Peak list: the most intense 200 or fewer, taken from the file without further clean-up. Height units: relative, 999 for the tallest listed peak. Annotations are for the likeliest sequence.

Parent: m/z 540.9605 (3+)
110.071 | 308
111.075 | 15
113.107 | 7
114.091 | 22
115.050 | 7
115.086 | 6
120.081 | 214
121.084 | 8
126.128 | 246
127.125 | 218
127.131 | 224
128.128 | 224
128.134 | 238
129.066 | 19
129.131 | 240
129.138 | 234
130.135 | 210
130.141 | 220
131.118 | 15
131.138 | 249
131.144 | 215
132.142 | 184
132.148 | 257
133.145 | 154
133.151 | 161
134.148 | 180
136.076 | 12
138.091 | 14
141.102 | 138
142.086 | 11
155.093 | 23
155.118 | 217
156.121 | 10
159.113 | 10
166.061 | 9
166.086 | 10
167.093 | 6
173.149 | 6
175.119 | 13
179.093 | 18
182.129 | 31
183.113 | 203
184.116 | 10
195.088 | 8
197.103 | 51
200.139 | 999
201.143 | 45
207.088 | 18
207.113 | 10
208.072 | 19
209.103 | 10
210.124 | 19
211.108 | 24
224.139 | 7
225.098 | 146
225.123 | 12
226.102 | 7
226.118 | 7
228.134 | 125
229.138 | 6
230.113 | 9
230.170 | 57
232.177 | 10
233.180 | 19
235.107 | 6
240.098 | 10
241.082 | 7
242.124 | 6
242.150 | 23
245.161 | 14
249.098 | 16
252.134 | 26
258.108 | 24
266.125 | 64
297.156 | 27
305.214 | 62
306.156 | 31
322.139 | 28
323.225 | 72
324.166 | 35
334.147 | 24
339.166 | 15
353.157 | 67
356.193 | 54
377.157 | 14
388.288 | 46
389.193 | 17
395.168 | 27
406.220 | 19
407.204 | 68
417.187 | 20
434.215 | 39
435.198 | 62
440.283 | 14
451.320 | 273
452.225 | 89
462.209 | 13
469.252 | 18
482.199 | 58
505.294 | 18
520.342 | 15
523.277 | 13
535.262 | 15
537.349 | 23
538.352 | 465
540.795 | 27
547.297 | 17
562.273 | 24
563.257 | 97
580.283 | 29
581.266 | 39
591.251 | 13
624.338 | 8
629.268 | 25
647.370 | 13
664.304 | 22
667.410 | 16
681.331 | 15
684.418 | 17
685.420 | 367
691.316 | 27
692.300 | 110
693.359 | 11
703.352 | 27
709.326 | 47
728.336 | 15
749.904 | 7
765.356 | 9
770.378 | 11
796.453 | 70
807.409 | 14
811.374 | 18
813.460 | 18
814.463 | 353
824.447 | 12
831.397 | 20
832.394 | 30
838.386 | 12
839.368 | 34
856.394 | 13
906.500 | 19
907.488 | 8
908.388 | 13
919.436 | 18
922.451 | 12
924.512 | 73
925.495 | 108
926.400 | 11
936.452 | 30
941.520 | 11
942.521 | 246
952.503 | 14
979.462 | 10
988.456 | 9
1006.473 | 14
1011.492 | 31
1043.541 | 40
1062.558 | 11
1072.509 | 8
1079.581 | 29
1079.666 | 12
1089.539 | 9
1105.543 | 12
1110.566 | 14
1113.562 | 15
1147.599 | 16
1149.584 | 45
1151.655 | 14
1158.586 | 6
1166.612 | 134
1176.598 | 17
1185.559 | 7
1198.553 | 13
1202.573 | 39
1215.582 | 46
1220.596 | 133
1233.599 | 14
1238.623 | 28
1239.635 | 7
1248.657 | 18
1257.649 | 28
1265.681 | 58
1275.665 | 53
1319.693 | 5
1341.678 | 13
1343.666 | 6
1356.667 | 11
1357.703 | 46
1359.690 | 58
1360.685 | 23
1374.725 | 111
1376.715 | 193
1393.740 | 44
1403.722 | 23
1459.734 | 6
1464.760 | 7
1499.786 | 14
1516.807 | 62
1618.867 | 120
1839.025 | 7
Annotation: 200.139 is a2, 538.352 is y2, 685.420 is y3, 814.463 is y4, 110.071 is imm H, 451.320 is y1, 132.148 is reporter, 131.138 is reporter, 942.521 is y5, 126.128 is reporter, 129.131 is reporter, 128.134 is reporter, 129.138 is reporter, 127.131 is reporter, 128.128 is reporter, 130.141 is reporter, 127.125 is reporter, 131.144 is reporter, 120.081 is imm F, 130.135 is reporter, 1376.715 is y9-NH3, 132.142 is reporter, 134.148 is reporter, 133.151 is reporter, 133.145 is reporter, 225.098 is int. SH, 1166.612 is y7, 228.134 is b2, 925.495 is y5-NH3, 452.225 is int. QVSH, 924.512 is y5-H2O, 796.453 is y4-H2O, 353.157 is int. SHQ, 266.125 is int. HQ, 305.214 is tag ion, 482.199 is int. SHQE, 1265.681 is y8, 356.193 is b3, 197.103 is int. SH-CO, 201.143 is a2 isotope, 1149.584 is y7-NH3, 1393.740 is y9, 324.166 is int. VSH, 306.156 is int. VSH-H2O, 936.452 is b8, 1079.581 is y6, 395.168 is int. HQE, 258.108 is int. QE, 211.108 is b2-NH3, 242.150 is int. IQ, 210.124 is b2-H2O, 1248.657 is y8-NH3, 207.088 is int. SH-H2O, 667.410 is y3-H2O, 339.166 is b3-NH3, 520.342 is y2-H2O, 111.075 is imm H isotope, 377.157 is int. HQE-H2O, 807.409 is b7, 1062.558 is y6-NH3, 207.113 is int. FS-CO, 240.098 is int. QE-H2O, 230.113 is int. QE-CO, 624.338 is y8-H2O^2, 121.084 is imm F isotope, 226.102 is int. SH isotope, 229.138 is b2 isotope, 235.107 is int. FS
Assignment: NIQVSHQEFSK(tmtpro)
Confidence: firm
Molecular formula: C65[13C]7H114N18[15N]2O22
Calculated mass: 1619.8592 Da
Share of listed intensity explained: 71%
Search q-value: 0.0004
Source protein: Programmed cell death 6-interacting protein (Pdcd6ip, Q9QZA2)
Protein positions: 633-643
Observed mass: 1619.860 Da

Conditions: Organism: Rattus norvegicus. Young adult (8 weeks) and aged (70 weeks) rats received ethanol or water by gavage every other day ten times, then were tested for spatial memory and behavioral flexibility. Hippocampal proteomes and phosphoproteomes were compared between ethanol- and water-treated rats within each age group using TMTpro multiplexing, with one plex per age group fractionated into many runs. Experimental condition: material: hippocampus; time: young adult (8 weeks old at start); tmt mix: ethanol gavage and water gavage rats; fraction: 16. The peptides result from digestion with trypsin. The mass spectrometer used for acquisition was Q Exactive HF.